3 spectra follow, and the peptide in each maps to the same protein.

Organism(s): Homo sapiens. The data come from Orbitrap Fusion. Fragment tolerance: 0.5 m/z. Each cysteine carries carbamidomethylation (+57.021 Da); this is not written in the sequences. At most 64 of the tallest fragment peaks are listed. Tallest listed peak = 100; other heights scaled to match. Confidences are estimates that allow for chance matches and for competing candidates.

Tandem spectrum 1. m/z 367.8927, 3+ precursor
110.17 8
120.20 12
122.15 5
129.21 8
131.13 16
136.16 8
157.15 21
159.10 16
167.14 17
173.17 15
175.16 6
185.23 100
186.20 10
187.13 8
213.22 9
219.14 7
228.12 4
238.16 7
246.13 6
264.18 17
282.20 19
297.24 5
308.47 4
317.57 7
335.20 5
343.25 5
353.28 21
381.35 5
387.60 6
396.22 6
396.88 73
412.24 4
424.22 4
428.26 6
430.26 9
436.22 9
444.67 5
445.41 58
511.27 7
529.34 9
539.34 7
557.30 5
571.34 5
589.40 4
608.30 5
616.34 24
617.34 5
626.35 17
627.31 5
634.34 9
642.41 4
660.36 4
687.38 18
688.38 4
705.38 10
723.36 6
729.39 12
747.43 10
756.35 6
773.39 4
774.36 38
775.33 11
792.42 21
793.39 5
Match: LVPSASVR[Label:13C(6)15N(4)]PR[Label:13C(6)15N(4)] (99%)
Fragment ions: 167.14 y1-H2O; 185.23 y1 or a2; 213.22 b2; 264.18 y2-H2O; 282.20 y2 or a3; 317.57 y5(2+); 353.28 y6(2+); 396.88 y7(2+); 430.26 y3-H2O; 436.22 y8-H2O(2+); 445.41 y8(2+); 529.34 y4-H2O; 616.34 y5-H2O; 634.34 y5; 687.38 y6-H2O; 705.38 y6; 792.42 y7; 793.39 y7 M+1

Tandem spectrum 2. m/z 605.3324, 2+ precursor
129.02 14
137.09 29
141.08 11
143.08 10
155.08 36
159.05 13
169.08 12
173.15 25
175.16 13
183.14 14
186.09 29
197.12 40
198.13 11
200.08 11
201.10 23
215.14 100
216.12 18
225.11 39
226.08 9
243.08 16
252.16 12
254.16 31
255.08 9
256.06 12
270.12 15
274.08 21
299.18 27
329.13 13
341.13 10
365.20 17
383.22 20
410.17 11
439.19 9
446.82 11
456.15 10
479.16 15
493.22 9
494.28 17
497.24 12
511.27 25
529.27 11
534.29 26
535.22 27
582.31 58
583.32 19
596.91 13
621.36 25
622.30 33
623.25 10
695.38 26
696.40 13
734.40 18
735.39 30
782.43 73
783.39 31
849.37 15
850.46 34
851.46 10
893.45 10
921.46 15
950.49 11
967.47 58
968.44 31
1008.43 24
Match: ELGQSLAQEVK[Label:13C(6)15N(2)] (99%)
Fragment ions: 137.09 y1-H2O; 155.08 y1; 215.14 a2; 225.11 b2-H2O; 243.08 b2; 254.16 y2; 365.20 y3-H2O; 383.22 y3; 410.17 b4-H2O; 493.22 y4-H2O; 494.28 y4-NH3; 497.24 b5-H2O; 511.27 y4; 582.31 y5; 583.32 y5 M+1; 695.38 y6; 696.40 y6 M+1; 782.43 y7; 783.39 y7 M+1; 893.45 y8-NH3; 950.49 y9-NH3; 967.47 y9; 968.44 y9 M+1

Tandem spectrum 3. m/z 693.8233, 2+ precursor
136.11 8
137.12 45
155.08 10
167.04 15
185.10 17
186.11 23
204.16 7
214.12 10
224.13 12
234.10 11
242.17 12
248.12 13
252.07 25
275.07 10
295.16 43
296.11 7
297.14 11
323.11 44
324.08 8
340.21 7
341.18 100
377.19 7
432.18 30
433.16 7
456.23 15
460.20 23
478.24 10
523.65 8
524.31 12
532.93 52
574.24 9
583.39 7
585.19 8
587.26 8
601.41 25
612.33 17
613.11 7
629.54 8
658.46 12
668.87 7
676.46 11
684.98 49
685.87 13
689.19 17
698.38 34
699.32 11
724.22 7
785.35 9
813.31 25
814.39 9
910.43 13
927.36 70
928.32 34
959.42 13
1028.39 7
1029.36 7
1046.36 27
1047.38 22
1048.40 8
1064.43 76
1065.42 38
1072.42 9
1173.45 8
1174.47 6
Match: AGGHHNDLEDVGR[Label:13C(6)15N(4)] (99%)
Fragment ions: 167.04 y1-H2O; 185.10 y1; 186.11 b3; 224.13 y2-H2O; 242.17 y2; 295.16 a4; 323.11 b4; 341.18 y3; 432.18 a5; 456.23 y4; 460.20 b5; 532.93 y9(2+); 574.24 b6; 585.19 y5; 601.41 y10(2+); 658.46 y12(2+); 684.98 prec-H2O(2+); 689.19 b7; 698.38 y6; 699.32 y6 M+1; 785.35 b8-NH3; 813.31 y7; 814.39 y7 M+1; 910.43 y8-NH3; 927.36 y8; 928.32 y8 M+1; 1028.39 b10-H2O; 1029.36 b10-NH3; 1046.36 b10; 1047.38 b10 M+1; 1064.43 y9; 1065.42 y9 M+1

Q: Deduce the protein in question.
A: Alanine--tRNA ligase, mitochondrial (AARS2, Q5JTZ9).

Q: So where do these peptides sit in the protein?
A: LVPSASVRPR (58-67), AGGHHNDLEDVGR (111-123), ELGQSLAQEVK (791-801).

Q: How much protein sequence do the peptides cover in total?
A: 3% of the protein: 34 of 985 residues.